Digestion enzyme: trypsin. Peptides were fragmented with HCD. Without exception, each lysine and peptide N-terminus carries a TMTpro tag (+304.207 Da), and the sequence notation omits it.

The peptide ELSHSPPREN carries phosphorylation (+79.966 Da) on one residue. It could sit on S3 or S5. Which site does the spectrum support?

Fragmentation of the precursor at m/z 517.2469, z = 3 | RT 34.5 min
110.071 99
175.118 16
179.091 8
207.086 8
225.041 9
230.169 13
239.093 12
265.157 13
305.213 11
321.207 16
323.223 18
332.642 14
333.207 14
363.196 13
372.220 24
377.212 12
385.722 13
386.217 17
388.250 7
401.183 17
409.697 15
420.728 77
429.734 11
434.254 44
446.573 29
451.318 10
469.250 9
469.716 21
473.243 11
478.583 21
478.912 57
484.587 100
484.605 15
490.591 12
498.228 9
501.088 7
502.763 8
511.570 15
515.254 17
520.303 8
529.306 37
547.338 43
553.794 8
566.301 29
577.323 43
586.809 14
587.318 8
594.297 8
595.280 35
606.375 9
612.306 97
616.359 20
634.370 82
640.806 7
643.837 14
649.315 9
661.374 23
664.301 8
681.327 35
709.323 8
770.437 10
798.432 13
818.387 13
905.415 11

So it is S5: ELSHS[Phospho]PPREN. Agreement with b4++ at 386.217 and b3 at 634.370 is found for S5 but not for S3.

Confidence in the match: 99%
Peak annotations:
Imm-H: 110.071
tag ion: 305.213
b4-H2O++: 377.212
b4++: 386.217
y7-H3PO4++: 409.697
b5-H3PO4++: 420.728
b1: 434.254
b6-H3PO4++: 469.250
b5++: 469.716
precursor-H3PO4+++: 484.587
y4-NH3: 498.228
precursor-NH3+++: 511.570
y4: 515.254
b2: 547.338
y5-H2O: 594.297
y5-NH3: 595.280
a3: 606.375
y5: 612.306
b3-H2O: 616.359
b3: 634.370
y6-H3PO4: 681.327
y7-H3PO4: 818.387
y8-H3PO4: 905.415